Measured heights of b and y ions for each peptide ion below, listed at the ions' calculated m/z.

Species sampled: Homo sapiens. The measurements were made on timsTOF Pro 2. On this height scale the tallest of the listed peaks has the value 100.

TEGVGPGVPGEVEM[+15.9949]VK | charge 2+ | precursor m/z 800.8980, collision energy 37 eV
231.098 33 b2
246.181 67 y2
288.119 78 b3
387.187 58 b4
444.209 72 b5
522.259 62 y4
598.283 39 b7
621.328 49 y5
697.352 100 b8
807.392 49 y7
904.444 72 y8
1157.587 33 y11
1214.609 39 y12
1313.677 14 y13

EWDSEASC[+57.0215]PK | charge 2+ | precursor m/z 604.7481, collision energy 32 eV
404.196 43 y3
491.228 43 y4
562.265 95 y5
691.308 100 y6
778.340 45 y7

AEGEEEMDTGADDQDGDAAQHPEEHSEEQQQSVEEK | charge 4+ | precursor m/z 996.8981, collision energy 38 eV
387.151 82 b4
516.194 78 b5
591.298 64 y5
645.236 83 b6
776.277 46 b7
891.304 39 b8
906.898 100 y15(2+)
1049.373 49 b10
1074.975 54 y18(2+)
1104.517 15 y9
1110.494 32 y19(2+)
1120.410 71 b11

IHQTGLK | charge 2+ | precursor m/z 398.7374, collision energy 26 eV
251.150 86 b2
317.218 34 y3
418.266 50 y4
537.278 100 b5
546.325 94 y5
683.383 66 y6

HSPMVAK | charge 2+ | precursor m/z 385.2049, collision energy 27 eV
218.150 97 y2
225.098 37 b2
317.218 75 y3
322.151 14 b3
448.259 32 y4
453.191 100 b4
545.312 88 y5
552.260 38 b5
623.297 14 b6
632.344 18 y6